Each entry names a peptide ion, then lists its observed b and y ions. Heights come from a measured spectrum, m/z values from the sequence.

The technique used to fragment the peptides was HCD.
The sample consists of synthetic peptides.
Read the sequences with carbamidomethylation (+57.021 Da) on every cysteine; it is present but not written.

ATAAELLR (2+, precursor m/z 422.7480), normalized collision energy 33
173.09 32 b2
175.12 19 y1
244.13 4 b3
265.67 1 y4²⁺
288.20 7 y2
301.19 1 y5²⁺
315.17 1 b4
336.71 1 y6²⁺
387.23 1 y7²⁺
401.29 24 y3
444.21 1 b5
530.33 37 y4
601.37 67 y5
672.40 100 y6
773.45 6 y7

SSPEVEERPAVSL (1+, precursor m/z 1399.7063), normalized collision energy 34
219.13 3 y2
318.20 6 y3
401.17 25 b4
486.29 34 y5
500.24 19 b5
629.28 14 b6
642.39 53 y6
758.32 6 b7
771.44 100 y7
900.48 7 y8
914.42 89 b8
999.55 62 y9
1082.51 7 b10
1181.58 10 b11
1225.64 23 y11
1268.61 19 b12
1312.67 4 y12

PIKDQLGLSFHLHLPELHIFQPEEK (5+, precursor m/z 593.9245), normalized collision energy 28
147.11 18 y1
211.14 17 b2
276.16 29 y2
348.21 20 b6²⁺
376.72 9 b7²⁺
412.90 15 b11³⁺
433.26 9 b8²⁺
445.73 9 y7²⁺
454.27 6 b4
496.28 21 b13³⁺
502.25 34 y4
514.26 18 y8²⁺
533.97 16 b14³⁺
539.62 13 y13³⁺
570.81 45 y9²⁺
577.31 9 y14³⁺
582.32 21 b5
609.34 43 b16³⁺
618.84 17 b11²⁺
647.03 22 b17³⁺
675.38 10 b12²⁺
683.85 54 y11²⁺
692.72 28 b18³⁺
701.03 35 y17³⁺
730.41 18 b19³⁺
738.73 21 y18³⁺
740.40 26 y12²⁺
743.91 20 b13²⁺
752.43 17 b7
757.74 100 y19³⁺
777.38 82 y6
779.44 13 b20³⁺
795.43 16 y20³⁺
800.45 22 b14²⁺
808.93 28 y13²⁺
822.12 32 b21³⁺
865.47 24 y14²⁺
890.46 50 y7
913.50 16 b16²⁺

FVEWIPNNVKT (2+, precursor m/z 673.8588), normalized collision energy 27
120.07 1 y1
247.14 29 b2
248.16 5 y2
336.69 3 y6²⁺
347.23 1 y3
376.19 24 b3
393.23 1 y7²⁺
461.27 2 y4
486.27 1 y8²⁺
550.79 1 y9²⁺
562.27 18 b4
575.31 2 y5
600.32 1 y10²⁺
672.37 100 y6
675.35 9 b5
785.45 26 y7
971.53 25 y8
1000.49 1 b8
1099.56 1 b9
1100.57 37 y9
1199.64 2 y10

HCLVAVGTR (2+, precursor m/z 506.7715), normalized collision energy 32
175.12 11 y1
276.17 3 y2
298.10 52 b2
333.19 7 y3
411.18 12 b3
432.26 8 y4
438.24 3 y8²⁺
503.29 29 y5
510.25 7 b4
581.29 4 b5
602.36 47 y6
680.35 3 b6
715.45 70 y7
737.38 1 b7
875.48 100 y8

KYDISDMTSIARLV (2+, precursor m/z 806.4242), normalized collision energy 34
118.09 19 y1
231.17 9 y2
292.17 20 b2
407.19 34 b3
458.31 16 y4
520.28 19 b4
658.42 23 y6
691.34 10 b12²⁺
722.34 12 b6
759.47 29 y7
890.51 53 y8
1005.54 30 y9
1092.57 100 y10
1205.66 39 y11
1320.68 48 y12
1483.75 16 y13